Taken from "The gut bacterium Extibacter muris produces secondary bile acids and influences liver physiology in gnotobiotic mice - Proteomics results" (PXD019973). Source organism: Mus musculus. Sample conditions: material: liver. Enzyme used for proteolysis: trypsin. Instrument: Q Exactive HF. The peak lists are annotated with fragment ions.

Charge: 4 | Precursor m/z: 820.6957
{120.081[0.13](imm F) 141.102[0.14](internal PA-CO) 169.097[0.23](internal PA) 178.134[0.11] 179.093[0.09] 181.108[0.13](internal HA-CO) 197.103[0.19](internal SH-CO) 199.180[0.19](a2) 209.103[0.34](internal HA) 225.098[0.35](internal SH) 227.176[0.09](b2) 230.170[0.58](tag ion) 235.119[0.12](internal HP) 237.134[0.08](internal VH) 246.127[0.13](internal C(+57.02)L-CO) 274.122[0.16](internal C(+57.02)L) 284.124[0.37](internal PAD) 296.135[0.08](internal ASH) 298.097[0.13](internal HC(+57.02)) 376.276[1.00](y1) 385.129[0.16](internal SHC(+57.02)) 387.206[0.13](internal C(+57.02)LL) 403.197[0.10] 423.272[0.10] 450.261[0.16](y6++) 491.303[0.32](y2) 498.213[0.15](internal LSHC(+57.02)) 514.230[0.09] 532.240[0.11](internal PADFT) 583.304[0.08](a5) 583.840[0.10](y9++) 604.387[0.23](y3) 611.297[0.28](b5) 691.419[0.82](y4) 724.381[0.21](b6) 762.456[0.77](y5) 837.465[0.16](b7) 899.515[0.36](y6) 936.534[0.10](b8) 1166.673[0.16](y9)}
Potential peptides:
#1 LLSHC(+57.02)LLVTLASHHPADFTPAVHASLDK(+229.16) (0.90)
Modified residues: carbamidomethylation on C5 and a TMT 6/10/11-plex tag on K28 | Formula: C145[13C]4H236N39[15N]O41S | Monoisotopic mass: 3278.7437 Da | Mass error: +3.0 ppm | Share of listed intensity explained: 95% | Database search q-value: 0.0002